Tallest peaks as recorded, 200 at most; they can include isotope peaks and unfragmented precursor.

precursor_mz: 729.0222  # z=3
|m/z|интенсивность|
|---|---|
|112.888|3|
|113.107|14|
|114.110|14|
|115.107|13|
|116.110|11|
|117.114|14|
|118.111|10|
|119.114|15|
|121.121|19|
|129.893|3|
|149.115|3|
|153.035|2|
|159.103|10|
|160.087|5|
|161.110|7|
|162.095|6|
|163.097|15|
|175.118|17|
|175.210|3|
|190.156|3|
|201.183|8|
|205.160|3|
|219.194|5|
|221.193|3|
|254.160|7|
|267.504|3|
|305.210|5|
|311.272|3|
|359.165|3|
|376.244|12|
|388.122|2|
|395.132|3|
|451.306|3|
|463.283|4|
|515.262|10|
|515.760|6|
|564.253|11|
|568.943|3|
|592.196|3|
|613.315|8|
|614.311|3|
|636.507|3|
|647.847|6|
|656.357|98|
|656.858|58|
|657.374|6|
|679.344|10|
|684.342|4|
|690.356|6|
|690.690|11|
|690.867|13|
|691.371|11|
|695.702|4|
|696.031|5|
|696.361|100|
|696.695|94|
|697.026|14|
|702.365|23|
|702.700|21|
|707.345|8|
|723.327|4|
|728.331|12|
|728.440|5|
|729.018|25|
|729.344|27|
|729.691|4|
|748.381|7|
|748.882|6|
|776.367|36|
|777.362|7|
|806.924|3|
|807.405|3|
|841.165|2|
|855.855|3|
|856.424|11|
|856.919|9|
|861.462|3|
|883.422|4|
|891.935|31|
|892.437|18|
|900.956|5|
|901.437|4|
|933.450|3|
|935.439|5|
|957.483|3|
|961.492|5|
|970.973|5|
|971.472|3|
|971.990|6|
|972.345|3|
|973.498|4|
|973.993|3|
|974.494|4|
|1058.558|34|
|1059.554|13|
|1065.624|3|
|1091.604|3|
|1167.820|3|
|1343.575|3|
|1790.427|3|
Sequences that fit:
1. (+304.21)-ASEDS(+79.97)PRPSTAQVVSNR: near certain
Molecular formula: C79[13C]7H146N28[15N]O35P
Monoisotopic mass: 2184.0479 Da
Mass error: -1.4 ppm
Cleavages seen: 8 of 16
Measured neutral mass: 2184.045 Da
Order taken from the database: E3-D4, P6-R7, S9-A11, Q12-N16
Peak assignments:
175.12 → y1
702.37 → y6
961.49 → y9
1058.56 → y10
656.36 → y12++
376.24 → b1
463.28 → b2
707.35 → b4
564.25 → b7++
359.17 → y3-NH3
647.85 → y12-NH3++
690.87 → y13-H3PO4++
748.38 → y14-H3PO4++
776.37 → b5-H3PO4
515.26 → b7-H3PO4++
806.92 → b13-H3PO4++
856.42 → b14-H3PO4++
679.34 → a4
696.36 → prec-H3PO4+++
723.33 → prec-NH3+++
729.02 → prec+++
254.16 → int(PR)
305.21 → cleaved tag
113.11 → reporter
114.11 → reporter
115.11 → reporter
116.11 → reporter
117.11 → reporter
118.11 → reporter
119.11 → reporter
121.12 → reporter
515.76 → b7-H3PO4++ M+1
656.86 → y12++ M+1
691.37 → y13-H3PO4++ M+1
696.70 → prec-H3PO4+++ M+1
697.03 → prec-H3PO4+++ M+2
729.34 → prec+++ M+1
729.69 → prec+++ M+2
748.88 → y14-H3PO4++ M+1
777.36 → b5-H3PO4 M+1
856.92 → b14-H3PO4++ M+1
1059.55 → y10 M+1

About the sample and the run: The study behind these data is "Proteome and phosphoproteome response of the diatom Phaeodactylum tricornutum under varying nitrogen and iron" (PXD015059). The biological material was derived from Phaeodactylum tricornutum. Sample conditions: material: cells; fraction: fraction 2. The instrument was LTQ Orbitrap Velos.